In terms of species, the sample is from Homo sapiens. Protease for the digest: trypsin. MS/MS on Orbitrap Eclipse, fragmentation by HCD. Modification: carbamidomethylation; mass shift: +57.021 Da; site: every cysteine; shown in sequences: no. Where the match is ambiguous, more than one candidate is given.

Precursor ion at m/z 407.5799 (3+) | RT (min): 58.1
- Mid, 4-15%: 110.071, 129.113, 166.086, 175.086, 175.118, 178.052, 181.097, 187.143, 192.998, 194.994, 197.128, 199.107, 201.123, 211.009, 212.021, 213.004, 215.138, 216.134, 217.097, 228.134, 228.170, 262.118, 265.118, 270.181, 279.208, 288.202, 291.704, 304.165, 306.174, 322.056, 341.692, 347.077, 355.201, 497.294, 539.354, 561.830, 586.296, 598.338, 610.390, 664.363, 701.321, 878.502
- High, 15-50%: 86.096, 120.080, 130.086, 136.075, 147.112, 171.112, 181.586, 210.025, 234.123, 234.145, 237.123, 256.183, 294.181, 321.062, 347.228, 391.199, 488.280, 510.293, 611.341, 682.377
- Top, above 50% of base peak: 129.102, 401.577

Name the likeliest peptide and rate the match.
VKPTLATYLSK (99%)

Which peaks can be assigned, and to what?
86.096 immonium L/I
129.102 y1-H2O
130.086 y1-NH3
136.075 immonium Y
147.112 y1
171.112 internal PT-CO
181.097 internal PT-H2O
187.143 internal TL-CO
197.128 internal TL-H2O
199.107 internal PT
201.123 internal LS
215.138 internal TL
216.134 y2-H2O
228.170 b2
234.145 y2
237.123 internal TY-CO
265.118 internal TY
270.181 b5++
306.174 y5++
341.692 y6++
347.228 y3
401.577 parent-H2O+++
488.280 y9-H2O++
510.293 y4
539.354 b5
610.390 b6
611.341 y5
664.363 y6-H2O
682.377 y6
878.502 y8-H2O

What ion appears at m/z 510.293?
At m/z 510.293: y4, corresponding to the last 4 residues (YLSK), charge 1+.

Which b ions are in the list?
b2, b5 and b6.

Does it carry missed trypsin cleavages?
None were missed.